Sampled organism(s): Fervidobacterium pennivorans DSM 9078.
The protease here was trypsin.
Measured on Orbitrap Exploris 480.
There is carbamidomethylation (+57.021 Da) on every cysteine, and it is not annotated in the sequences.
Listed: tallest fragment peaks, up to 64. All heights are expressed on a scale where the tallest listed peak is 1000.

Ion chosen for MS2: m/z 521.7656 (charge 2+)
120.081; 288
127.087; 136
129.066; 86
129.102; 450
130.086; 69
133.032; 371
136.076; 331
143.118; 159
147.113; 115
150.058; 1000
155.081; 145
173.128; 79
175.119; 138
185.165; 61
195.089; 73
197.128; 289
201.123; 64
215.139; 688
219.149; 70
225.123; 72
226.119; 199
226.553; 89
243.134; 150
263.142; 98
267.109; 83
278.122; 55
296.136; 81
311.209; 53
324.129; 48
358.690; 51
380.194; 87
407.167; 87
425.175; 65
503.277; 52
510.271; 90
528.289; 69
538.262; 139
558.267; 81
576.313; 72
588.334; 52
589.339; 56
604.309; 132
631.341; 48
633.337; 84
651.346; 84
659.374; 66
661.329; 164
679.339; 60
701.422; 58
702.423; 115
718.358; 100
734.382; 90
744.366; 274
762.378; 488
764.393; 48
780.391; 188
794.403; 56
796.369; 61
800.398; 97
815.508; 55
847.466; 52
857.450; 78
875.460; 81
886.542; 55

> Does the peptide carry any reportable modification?
No, nothing to report.

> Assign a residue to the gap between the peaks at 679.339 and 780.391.
It works out to 101.052, which fits threonine (T) (residue mass 101.048).

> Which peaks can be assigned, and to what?
y1 = 150.058 | y2 = 263.142 | y5 = 558.267 | y7 = 800.398 | b2 = 243.134 | b6 = 679.339 | b7 = 780.391 | b2-18 = 225.123 | b5-18 = 604.309 | b6-18 = 661.329 | b7-18 = 762.378 | b8-18 = 875.460 | a2 = 215.139 | a6 = 651.346 | internal HGT = 296.136 | internal EHG = 324.129 | internal IEH = 380.194 | internal EHGT = 425.175

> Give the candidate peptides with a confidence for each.
EIIEHGTIM, 99%

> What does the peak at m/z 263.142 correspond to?
It is y2 at m/z 263.142: the last 2 residues (IM), charge 1+.

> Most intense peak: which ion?
The ion y1 gives the peak at m/z 150.058; it corresponds to the last residue (M), charge 1+.

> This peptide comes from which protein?
Large ribosomal subunit protein bL17 (rplQ, H9UD68), residues 27 to 35.